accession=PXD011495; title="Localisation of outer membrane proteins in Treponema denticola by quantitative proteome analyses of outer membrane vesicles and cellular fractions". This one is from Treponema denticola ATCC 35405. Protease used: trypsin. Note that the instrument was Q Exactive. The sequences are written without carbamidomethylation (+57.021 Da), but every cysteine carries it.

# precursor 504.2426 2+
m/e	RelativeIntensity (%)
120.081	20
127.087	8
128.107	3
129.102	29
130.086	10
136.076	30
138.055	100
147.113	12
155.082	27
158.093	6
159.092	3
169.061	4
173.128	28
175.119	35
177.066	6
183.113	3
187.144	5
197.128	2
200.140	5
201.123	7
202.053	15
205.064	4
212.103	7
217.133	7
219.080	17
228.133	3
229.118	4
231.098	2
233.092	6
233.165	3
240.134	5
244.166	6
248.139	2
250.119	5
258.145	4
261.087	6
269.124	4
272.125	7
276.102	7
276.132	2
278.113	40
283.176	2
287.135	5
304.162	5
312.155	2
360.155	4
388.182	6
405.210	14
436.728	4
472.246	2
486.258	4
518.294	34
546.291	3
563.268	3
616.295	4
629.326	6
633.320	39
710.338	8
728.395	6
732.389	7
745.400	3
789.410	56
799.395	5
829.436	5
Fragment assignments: 175.12 (y1+), 304.16 (y2+), 405.21 (y3+), 518.29 (y4+), 633.32 (y5+), 732.39 (y6+), 789.41 (y7+), 219.08 (b2+), 276.10 (b3+), 158.09 (y1-NH3+), 287.14 (y2-NH3+), 388.18 (y3-NH3+), 616.30 (y5-NH3+), 155.08 (b2-CH4SO+), 212.10 (b3-CH4SO+), 472.25 (precursor-CH4SO++), 272.13 (internal-GVD)
Proposed peptide: AM(ox)GVDLTER, 99%
Chemical formula: C40H70N12O16S
Theoretical neutral mass: 1006.4753 Da
Mass error: -4.7 ppm
Matched intensity: 38%
Backbone bonds with an ion: 7 of 8
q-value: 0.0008
Source protein: glutamate formimidoyltransferase (TDE_0296, Q73QZ7)
Protein positions: 217-225
Neutral mass: 1006.471 Da